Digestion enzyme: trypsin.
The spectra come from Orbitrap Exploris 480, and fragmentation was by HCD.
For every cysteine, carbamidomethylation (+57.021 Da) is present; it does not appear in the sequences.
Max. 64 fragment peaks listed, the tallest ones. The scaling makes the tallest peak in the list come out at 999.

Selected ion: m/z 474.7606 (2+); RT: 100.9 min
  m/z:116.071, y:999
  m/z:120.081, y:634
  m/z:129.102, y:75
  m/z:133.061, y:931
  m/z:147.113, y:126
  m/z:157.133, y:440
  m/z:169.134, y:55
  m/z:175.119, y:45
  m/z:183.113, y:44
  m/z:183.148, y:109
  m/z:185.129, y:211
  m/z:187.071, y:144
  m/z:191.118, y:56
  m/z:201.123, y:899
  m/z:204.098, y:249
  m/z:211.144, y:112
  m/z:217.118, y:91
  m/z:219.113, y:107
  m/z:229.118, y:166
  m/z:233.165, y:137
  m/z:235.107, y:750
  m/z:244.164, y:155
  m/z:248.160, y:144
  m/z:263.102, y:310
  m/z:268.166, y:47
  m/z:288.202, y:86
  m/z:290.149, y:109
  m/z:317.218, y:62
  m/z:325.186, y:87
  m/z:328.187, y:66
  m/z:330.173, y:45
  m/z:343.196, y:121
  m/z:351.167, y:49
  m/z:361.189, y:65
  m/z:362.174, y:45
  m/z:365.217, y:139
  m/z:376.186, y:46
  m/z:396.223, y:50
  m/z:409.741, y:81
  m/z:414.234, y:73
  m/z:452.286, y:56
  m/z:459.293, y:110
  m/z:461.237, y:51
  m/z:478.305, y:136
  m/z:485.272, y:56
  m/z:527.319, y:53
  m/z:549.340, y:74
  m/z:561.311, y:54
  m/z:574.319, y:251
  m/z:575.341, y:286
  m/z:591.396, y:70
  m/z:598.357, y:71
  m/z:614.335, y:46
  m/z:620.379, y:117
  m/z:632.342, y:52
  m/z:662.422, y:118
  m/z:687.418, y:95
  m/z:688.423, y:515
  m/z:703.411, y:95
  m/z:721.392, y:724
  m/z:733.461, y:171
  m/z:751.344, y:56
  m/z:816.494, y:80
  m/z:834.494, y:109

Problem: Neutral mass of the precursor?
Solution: It is 947.507 Da, since (m/z − 1.00728) × 2 gives that value.

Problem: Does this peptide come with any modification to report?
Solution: No, none.

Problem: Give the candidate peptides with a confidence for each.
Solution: AITGIAAFAN - secure, 98%

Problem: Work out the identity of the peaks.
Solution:
120.081: immonium F
133.061: y1
157.133: a2
185.129: b2
187.071: y2-NH3
204.098: y2
268.166: b3-H2O
290.149: int(AAF)
325.186: b4-H2O
343.196: b4
351.167: y3
361.189: int(AAFA)
527.319: b6
598.357: b7

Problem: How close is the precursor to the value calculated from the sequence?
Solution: The calculated m/z equals 474.7611; accordingly, the error equals -1.0 ppm.

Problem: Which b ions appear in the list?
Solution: b2, b4, b6 and b7.